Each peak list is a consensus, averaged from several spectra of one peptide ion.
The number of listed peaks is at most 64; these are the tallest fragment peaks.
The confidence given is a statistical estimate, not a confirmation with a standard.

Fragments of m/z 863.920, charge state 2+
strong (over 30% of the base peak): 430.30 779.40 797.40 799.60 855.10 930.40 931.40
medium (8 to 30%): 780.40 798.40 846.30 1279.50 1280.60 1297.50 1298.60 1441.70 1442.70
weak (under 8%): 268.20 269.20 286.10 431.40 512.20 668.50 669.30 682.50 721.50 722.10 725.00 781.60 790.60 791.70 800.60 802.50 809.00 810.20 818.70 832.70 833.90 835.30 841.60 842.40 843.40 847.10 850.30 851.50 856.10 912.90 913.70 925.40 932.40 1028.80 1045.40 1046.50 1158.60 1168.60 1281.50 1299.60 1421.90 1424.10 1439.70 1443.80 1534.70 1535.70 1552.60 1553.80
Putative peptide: ERPWLDAGPC[+57.0215]DAALR
Certainty: confident
Matched intensity: 83%; Order not fixed by the main ion series: P3-W4, A7-G8, P9-D11, A12-L14
Interpreted peaks: 930.40 is y9; 855.10 is precursor-H2O 2+; 797.40 is b6; 799.60 is y14 2+; 779.40 is b6-H2O; 931.40 is y9 13C; 430.30 is y4 or y8 2+; 1297.50 is b11; 1279.50 is b11-H2O; 798.40 is b6 13C; 1441.70 is y13; 1280.60 is b11-H2O 13C; 1298.60 is b11 13C; 1442.70 is y13 13C; 1045.40 is y10; 1552.60 is b14; 802.50 is y7; 842.40 is y8-NH3; 286.10 is b2; 721.50 is y13 2+; 1158.60 is y11; 843.40 is y8-NH3 13C; 1534.70 is b14-H2O; 1046.50 is y10 13C; 925.40 is b8

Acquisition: The sample comes from Gallus gallus. Which fragmentation method? CID. Expect fragment mass errors of up to 0.5 m/z.